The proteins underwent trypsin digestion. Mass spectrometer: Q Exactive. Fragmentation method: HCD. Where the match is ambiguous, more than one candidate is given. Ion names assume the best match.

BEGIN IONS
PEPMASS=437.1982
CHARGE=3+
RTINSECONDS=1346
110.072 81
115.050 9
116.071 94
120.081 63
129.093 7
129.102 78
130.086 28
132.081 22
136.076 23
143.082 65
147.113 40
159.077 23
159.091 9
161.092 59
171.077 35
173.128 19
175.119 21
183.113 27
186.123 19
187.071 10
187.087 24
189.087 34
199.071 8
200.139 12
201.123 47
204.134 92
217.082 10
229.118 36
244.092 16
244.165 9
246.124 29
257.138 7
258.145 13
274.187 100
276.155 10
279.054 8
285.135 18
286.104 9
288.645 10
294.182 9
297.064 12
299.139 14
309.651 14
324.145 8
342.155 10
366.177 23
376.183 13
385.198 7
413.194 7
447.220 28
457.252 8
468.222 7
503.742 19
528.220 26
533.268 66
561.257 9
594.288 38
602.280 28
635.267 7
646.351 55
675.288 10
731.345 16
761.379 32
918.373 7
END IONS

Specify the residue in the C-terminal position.
Lysine, i.e. K.

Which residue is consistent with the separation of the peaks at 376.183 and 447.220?
The residue matching the gap of 71.037 is alanine (A), residue mass 71.037.

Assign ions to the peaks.
- imm(H), 110.072
- imm(F), 120.081
- y1-H2O, 129.102
- y1-NH3, 130.086
- y1, 147.113
- a2, 161.092
- b2-H2O, 171.077
- y2-H2O, 186.123
- b2, 189.087
- y2, 204.134
- DAG internal, 244.092
- b3-H2O, 286.104
- y6-H2O^2+, 288.645
- GFH internal, 342.155
- y7^2+, 366.177
- y4, 376.183
- AGFH internal, 413.194
- y5, 447.220
- y9^2+, 468.222
- y10^2+, 503.742
- y11^2+, 561.257
- y6, 594.288
- y7, 731.345

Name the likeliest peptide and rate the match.
STDAGFHFAGDGK (confidence 99%)